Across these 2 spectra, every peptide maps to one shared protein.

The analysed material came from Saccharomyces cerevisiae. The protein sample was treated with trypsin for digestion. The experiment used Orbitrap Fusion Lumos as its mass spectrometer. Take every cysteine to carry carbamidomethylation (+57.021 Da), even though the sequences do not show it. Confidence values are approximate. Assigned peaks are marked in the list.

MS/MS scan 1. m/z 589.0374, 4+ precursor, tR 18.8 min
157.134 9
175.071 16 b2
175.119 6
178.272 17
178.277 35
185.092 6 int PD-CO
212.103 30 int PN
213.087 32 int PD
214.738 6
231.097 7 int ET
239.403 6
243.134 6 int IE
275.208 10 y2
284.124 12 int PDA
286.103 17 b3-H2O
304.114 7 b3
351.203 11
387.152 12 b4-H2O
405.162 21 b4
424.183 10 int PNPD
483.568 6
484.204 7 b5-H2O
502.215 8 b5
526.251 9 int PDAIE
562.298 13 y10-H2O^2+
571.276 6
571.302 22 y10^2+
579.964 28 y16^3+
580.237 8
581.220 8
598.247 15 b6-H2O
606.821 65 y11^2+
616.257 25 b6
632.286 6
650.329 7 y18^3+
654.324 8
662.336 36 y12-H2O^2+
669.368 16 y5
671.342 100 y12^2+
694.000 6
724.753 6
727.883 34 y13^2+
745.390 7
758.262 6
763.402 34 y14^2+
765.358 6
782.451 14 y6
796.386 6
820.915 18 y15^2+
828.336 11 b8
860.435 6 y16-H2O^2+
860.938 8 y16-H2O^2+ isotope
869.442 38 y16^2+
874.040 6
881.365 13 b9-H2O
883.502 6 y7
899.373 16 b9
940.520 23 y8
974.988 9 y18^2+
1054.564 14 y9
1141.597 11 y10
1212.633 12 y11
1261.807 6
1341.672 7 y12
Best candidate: SSETPNPDAIEASNGTIQEHKK (near certain, 99%)

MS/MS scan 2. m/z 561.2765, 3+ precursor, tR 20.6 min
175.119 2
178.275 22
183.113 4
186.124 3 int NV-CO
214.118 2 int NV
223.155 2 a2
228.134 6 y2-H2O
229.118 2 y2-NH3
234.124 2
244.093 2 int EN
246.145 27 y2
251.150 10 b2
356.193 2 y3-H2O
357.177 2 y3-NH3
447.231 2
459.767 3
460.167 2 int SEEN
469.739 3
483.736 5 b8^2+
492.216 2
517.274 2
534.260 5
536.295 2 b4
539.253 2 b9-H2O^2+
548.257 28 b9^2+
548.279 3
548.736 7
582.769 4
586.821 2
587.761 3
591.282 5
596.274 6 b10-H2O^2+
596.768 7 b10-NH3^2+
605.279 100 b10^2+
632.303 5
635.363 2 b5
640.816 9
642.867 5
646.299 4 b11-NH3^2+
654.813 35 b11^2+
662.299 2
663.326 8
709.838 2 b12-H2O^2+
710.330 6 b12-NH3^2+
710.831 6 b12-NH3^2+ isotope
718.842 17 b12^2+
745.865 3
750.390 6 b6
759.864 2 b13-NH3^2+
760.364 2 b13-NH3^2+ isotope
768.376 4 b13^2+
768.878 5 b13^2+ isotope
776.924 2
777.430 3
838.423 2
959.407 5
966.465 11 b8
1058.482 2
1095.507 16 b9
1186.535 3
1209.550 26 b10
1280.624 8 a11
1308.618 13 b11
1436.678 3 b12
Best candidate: LHERVDSEENVQVQ (near certain, 99%)

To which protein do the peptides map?
DNA replication regulator SLD3 (SLD3, P53135).

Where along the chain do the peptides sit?
SSETPNPDAIEASNGTIQEHKK (358-379), LHERVDSEENVQVQ (585-598).

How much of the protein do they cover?
Together they cover 36 out of 668 residues (5%).